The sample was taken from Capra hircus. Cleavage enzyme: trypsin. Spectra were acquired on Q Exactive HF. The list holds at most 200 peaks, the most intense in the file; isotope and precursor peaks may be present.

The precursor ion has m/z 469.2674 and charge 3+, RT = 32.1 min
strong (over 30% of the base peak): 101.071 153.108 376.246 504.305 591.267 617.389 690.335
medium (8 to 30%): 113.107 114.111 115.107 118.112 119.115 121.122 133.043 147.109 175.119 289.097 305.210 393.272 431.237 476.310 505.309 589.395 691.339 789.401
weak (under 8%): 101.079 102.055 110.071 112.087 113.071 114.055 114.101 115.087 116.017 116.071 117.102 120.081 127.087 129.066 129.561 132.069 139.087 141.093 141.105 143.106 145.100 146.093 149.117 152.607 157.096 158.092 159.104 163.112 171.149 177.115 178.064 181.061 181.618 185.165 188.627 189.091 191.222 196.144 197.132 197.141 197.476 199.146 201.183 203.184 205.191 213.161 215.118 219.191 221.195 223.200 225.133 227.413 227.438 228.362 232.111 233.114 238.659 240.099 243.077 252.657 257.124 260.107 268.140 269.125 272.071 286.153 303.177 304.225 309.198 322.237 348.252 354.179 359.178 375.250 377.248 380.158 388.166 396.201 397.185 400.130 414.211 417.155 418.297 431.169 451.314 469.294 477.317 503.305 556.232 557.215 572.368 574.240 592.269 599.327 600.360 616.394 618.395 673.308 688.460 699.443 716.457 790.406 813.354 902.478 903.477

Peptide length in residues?
It contains 9 residues.

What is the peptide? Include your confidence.
(itraq8)-AQLVVC(cam)QQR
Estimated probability: 99%

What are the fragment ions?
101.071 imm(Q), 112.087 imm(R-NH3), 113.107 reporter, 114.101 reporter, 114.111 reporter, 115.107 reporter, 117.102 reporter, 118.112 reporter, 119.115 reporter, 121.122 reporter, 133.043 imm(C(cam)), 158.092 y1-NH3, 175.119 y1, 232.111 VC(cam)-CO internal, 257.124 QQ internal, 260.107 VC(cam) internal, 286.153 y2-NH3, 289.097 C(cam)Q internal, 303.177 y2, 305.210 intact tag, 348.252 a1, 376.246 b1, 377.248 b1+i, 388.166 VC(cam)Q internal, 414.211 y3-NH3, 417.155 C(cam)QQ internal, 431.237 y3, 476.310 a2, 477.317 a2+i, 504.305 b2, 505.309 b2+i, 574.240 y4-NH3, 589.395 a3, 591.267 y4, 592.269 y4+i, 600.360 b3-NH3, 617.389 b3, 618.395 b3+i, 673.308 y5-NH3, 688.460 a4, 690.335 y5, 691.339 y5+i, 699.443 b4-NH3, 716.457 b4, 789.401 y6, 790.406 y6+i, 902.478 y7, 903.477 y7+i

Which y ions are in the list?
y1, y2, y3, y4, y5, y6 and y7.

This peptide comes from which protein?
peptidylprolyl isomerase (A0A8C2NN23), residues 391 to 399; number of other genes with the same peptide: 3.

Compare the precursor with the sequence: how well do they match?
Since the calculated m/z is 469.2678, the error works out to -0.7 ppm.